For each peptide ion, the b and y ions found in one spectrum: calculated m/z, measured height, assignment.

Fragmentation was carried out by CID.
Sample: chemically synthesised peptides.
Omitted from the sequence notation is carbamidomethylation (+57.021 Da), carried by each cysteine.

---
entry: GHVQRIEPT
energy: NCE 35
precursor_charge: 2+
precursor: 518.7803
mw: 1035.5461
mz_values: [195.088, 217.118, 294.156, 346.161, 410.725, 422.215, 459.245, 490.270, 578.316, 615.346, 691.400, 743.405, 820.442, 842.473, 917.495]
intensity_values: [18, 38, 11, 4, 28, 3, 21, 6, 4, 7, 16, 25, 100, 34, 1]
assignment: ["b2", "y2", "b3", "y3", "b7++", "b4", "y4", "y8++", "b5", "y5", "b6", "y6", "b7", "y7", "b8"]

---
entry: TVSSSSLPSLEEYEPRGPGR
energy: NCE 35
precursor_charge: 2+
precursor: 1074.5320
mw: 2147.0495
mz_values: [329.193, 386.215, 542.316, 549.251, 595.283, 639.369, 651.826, 662.336, 695.341, 743.868, 768.411, 800.410, 843.926, 846.420, 887.442, 910.439, 930.958, 931.474, 958.965, 959.504, 974.474, 987.476, 1024.008, 1060.517, 1189.560, 1217.590, 1302.644, 1389.676, 1486.729, 1509.696, 1599.812, 1762.849, 1819.871, 1973.945]
intensity_values: [2, 20, 1, 1, 2, 100, 2, 2, 1, 44, 3, 15, 13, 1, 11, 2, 7, 34, 2, 5, 18, 2, 9, 25, 6, 2, 2, 3, 28, 7, 2, 10, 5, 5]
assignment: ["y3", "y4", "y5", "b6", "y10++", "y6", "y11++", "b7", "y12++", "y13++", "y7", "y14++", "y15++", "b9", "y16++", "b17++", "y17++", "y8", "b18++", "b10", "y18++", "b19++", "y19++", "y9", "y10", "b12", "y11", "y12", "y13", "b14", "y14", "b16", "b17", "b19"]

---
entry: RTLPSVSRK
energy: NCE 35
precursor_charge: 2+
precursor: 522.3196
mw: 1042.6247
mz_values: [245.161, 258.156, 337.203, 371.240, 393.745, 444.269, 449.267, 468.293, 489.314, 555.325, 654.393, 673.399, 741.425, 786.483, 887.531, 897.526]
intensity_values: [3, 3, 3, 7, 3, 8, 100, 3, 11, 4, 12, 6, 8, 4, 10, 3]
assignment: ["y4++", "b2", "y6++", "b3", "y7++", "y8++", "b8++", "b4", "y4", "b5", "b6", "y6", "b7", "y7", "y8", "b8"]

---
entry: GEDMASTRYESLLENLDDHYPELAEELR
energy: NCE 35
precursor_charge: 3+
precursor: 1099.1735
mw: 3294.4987
mz_values: [417.246, 546.288, 560.288, 570.735, 617.325, 628.817, 670.793, 686.331, 730.409, 743.844, 791.856, 800.386, 848.357, 857.408, 859.452, 905.420, 921.929, 956.505, 978.471, 1011.420, 1020.447, 1035.013, 1078.529, 1088.976, 1119.568, 1140.463, 1143.050, 1170.508, 1224.582, 1227.495, 1256.627, 1283.556, 1302.632, 1340.579, 1353.156, 1371.654, 1375.616, 1396.672, 1432.191, 1440.137, 1453.663, 1486.681, 1497.711, 1504.659, 1555.225, 1582.705, 1599.765, 1696.748, 1809.832, 1924.859]
intensity_values: [4, 2, 2, 1, 5, 7, 2, 5, 9, 2, 2, 3, 4, 11, 4, 4, 4, 100, 6, 4, 4, 4, 12, 13, 24, 6, 2, 43, 3, 2, 6, 7, 2, 13, 2, 7, 4, 2, 2, 9, 6, 7, 2, 12, 1, 9, 2, 2, 2, 4]
assignment: ["y3", "y4", "y9++", "b10++", "y5", "y10++", "b12++", "y11++", "y6", "y12++", "b14++", "y13++", "b8", "y14++", "y7", "b16++", "y15++", "y8", "y16++", "b9", "b18++", "y17++", "y18++", "b19++", "y9", "b10", "y19++", "b20++", "y20++", "b11", "y10", "b22++", "y21++", "b12", "y22++", "y11", "b24++", "y23++", "y24++", "b25++", "b13", "y12", "y25++", "b26++", "y26++", "b14", "y13", "b15", "b16", "b17"]

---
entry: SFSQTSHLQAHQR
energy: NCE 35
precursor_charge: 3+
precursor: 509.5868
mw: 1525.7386
mz_values: [235.108, 322.140, 445.241, 488.757, 539.281, 603.310, 638.278, 639.332, 646.826]
intensity_values: [6, 1, 2, 6, 11, 7, 10, 2, 100]
assignment: ["b2", "b3", "y7++", "y8++", "y9++", "y10++", "b6", "y5", "y11++"]

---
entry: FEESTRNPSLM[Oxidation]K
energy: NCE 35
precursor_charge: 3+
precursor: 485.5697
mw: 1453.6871
mz_values: [277.118, 296.162, 375.674, 406.161, 407.232, 431.234, 432.696, 493.193, 525.274, 581.280, 589.795, 591.317, 654.798, 705.360]
intensity_values: [15, 3, 2, 2, 1, 1, 2, 1, 14, 7, 100, 5, 12, 2]
assignment: ["b2", "y5++", "b6++", "b3", "y3", "y7++", "b7++", "b4", "y9++", "b10++", "y10++", "y5", "b11++", "y6"]

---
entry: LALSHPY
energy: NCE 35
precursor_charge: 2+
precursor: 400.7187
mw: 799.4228
mz_values: [182.081, 185.128, 279.134, 298.213, 308.658, 344.177, 385.245, 416.193, 503.225, 522.303, 616.309, 619.356, 687.346]
intensity_values: [5, 40, 7, 6, 4, 1, 3, 2, 19, 4, 100, 3, 13]
assignment: ["y1", "b2", "y2", "b3", "y5++", "y6++", "b4", "y3", "y4", "b5", "y5", "b6", "y6"]

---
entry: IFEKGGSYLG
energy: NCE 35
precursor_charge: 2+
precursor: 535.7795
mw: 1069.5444
mz_values: [189.123, 261.160, 352.187, 390.202, 405.703, 439.219, 441.721, 479.237, 496.240, 498.263, 518.297, 553.262, 632.340, 681.357, 719.372, 810.399, 882.436, 957.468]
intensity_values: [5, 22, 2, 10, 7, 2, 15, 20, 7, 98, 15, 7, 17, 15, 100, 66, 51, 7]
assignment: ["y2", "b2", "y3", "b3", "y8++", "y4", "b8++", "y9++", "y5", "b9++", "b4", "y6", "b6", "y7", "b7", "y8", "b8", "y9"]

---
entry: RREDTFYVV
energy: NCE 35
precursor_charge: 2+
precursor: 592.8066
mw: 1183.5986
mz_values: [217.155, 279.143, 313.210, 329.667, 380.218, 403.201, 442.252, 484.733, 527.286, 534.267, 557.279, 628.334, 658.327, 805.395, 968.458, 1028.505]
intensity_values: [4, 26, 20, 3, 4, 13, 3, 100, 3, 99, 62, 4, 1, 2, 4, 1]
assignment: ["y2", "b4++", "b2", "b5++", "y3", "b6++", "b3", "b7++", "y4", "b8++", "b4", "y5", "b5", "b6", "b7", "y8"]

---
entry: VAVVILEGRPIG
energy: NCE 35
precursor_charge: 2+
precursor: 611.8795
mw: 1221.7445
mz_values: [270.181, 286.176, 369.250, 442.277, 469.295, 477.293, 482.334, 499.299, 517.821, 526.827, 562.345, 574.364, 595.418, 628.341, 724.460, 741.425, 781.482, 854.509, 937.583, 953.578, 1052.646]
intensity_values: [5, 43, 7, 11, 11, 2, 15, 52, 12, 4, 2, 17, 17, 31, 34, 28, 9, 16, 100, 7, 2]
assignment: ["b3", "y3", "b4", "y4", "b9++", "y9++", "b5", "y5", "b10++", "y10++", "y11++", "b11++", "b6", "y6", "b7", "y7", "b8", "y8", "b9", "y9", "y10"]

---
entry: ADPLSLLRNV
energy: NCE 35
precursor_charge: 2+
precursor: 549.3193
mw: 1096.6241
mz_values: [232.129, 284.124, 388.230, 397.208, 433.758, 456.287, 484.240, 490.780, 501.314, 513.801, 597.324, 614.398, 701.430, 710.408, 866.509, 911.567, 980.552]
intensity_values: [6, 2, 13, 8, 5, 100, 9, 31, 15, 4, 9, 6, 11, 9, 19, 3, 3]
assignment: ["y2", "b3", "y3", "b4", "b8++", "y8++", "b5", "b9++", "y4", "y9++", "b6", "y5", "y6", "b7", "b8", "y8", "b9"]

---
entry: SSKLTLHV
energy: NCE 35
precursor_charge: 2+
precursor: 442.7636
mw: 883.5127
mz_values: [175.071, 255.145, 303.166, 355.732, 368.229, 384.224, 399.248, 416.250, 469.277, 517.298, 582.361, 630.382, 710.456, 767.441]
intensity_values: [4, 17, 4, 36, 7, 100, 12, 17, 18, 4, 35, 22, 8, 9]
assignment: ["b2", "y2", "b3", "y6++", "y3", "b7++", "y7++", "b4", "y4", "b5", "y5", "b6", "y6", "b7"]

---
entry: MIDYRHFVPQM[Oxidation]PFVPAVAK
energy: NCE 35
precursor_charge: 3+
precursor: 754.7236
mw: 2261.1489
mz_values: [243.158, 245.132, 317.218, 360.159, 408.695, 414.753, 482.229, 485.308, 488.270, 531.763, 552.299, 580.289, 584.377, 600.826, 644.319, 650.360, 679.323, 717.836, 723.894, 731.445, 766.363, 792.424, 816.382, 828.498, 839.897, 870.474, 889.431, 937.958, 952.006, 963.451, 973.476, 975.533, 1009.519, 1023.010, 1058.529, 1062.519, 1066.062, 1103.592, 1200.645, 1299.713, 1434.666]
intensity_values: [2, 1, 1, 2, 2, 3, 6, 5, 3, 12, 3, 4, 4, 100, 11, 10, 7, 30, 17, 10, 3, 4, 6, 30, 5, 4, 12, 5, 6, 7, 3, 11, 20, 8, 9, 64, 3, 1, 6, 1, 1]
assignment: ["y5++", "b2", "y3", "b3", "b6++", "y8++", "b7++", "y5", "y9++", "b8++", "y10++", "b9++", "y6", "y11++", "b10++", "y12++", "b5", "b11++", "y13++", "y7", "b12++", "y14++", "b6", "y8", "b13++", "y15++", "b14++", "b15++", "y16++", "b7", "b16++", "y9", "y17++", "b17++", "b18++", "b8", "y18++", "y10", "y11", "y12", "b11"]

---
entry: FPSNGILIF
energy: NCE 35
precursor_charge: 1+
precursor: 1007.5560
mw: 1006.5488
mz_values: [446.203, 503.225, 562.360, 616.309, 676.403, 729.393, 763.435, 842.477, 860.488]
intensity_values: [5, 4, 2, 18, 2, 34, 4, 100, 22]
assignment: ["b4", "b5", "y5", "b6", "y6", "b7", "y7", "b8", "y8"]